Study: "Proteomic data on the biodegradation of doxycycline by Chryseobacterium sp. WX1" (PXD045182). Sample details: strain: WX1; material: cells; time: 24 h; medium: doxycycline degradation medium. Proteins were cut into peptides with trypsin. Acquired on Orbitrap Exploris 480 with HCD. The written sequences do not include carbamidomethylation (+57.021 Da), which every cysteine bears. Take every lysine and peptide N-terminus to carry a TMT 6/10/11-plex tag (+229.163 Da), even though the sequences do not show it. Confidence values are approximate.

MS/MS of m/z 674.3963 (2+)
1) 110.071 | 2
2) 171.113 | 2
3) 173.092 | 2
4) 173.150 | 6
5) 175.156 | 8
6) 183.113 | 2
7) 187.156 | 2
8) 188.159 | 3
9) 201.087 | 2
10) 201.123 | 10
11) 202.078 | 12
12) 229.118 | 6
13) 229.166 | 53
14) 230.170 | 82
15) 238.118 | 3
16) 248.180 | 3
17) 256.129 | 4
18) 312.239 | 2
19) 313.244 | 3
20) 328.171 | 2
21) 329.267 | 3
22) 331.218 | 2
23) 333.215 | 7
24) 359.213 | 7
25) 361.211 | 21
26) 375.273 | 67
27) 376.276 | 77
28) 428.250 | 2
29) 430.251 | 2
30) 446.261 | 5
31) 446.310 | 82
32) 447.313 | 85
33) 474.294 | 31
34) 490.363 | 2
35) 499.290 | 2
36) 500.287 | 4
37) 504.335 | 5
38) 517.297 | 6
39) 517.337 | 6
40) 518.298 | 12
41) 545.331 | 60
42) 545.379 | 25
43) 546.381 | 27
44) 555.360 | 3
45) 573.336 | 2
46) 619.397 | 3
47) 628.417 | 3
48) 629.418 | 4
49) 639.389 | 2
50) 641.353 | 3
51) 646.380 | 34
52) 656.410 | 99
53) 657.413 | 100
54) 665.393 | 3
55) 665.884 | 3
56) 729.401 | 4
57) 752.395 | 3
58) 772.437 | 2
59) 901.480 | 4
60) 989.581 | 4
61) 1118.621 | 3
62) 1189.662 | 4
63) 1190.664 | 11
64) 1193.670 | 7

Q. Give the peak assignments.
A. 447.31 [y2], 230.17 [tag ion], 376.28 [y1], 359.21 [b1], 989.58 [y8], 901.48 [b7], 729.40 [b5], 665.39 [p-H2O++], 665.88 [p-NH3++], 619.40 [y4], 331.22 [a1], 430.25 [b2]

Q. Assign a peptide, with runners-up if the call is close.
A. EAALDATAK, probability 0.95

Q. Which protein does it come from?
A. Dihydrolipoyl dehydrogenase (AOB46_13485, A0A0N0IVS8, Chryseobacterium indologenes), residues 454 to 462 (shared; other genes: 2).

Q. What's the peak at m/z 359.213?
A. The ion b1 accounts for m/z 359.213: the first residue (E), charge 1+.

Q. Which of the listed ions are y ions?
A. y1, y2, y4 and y8.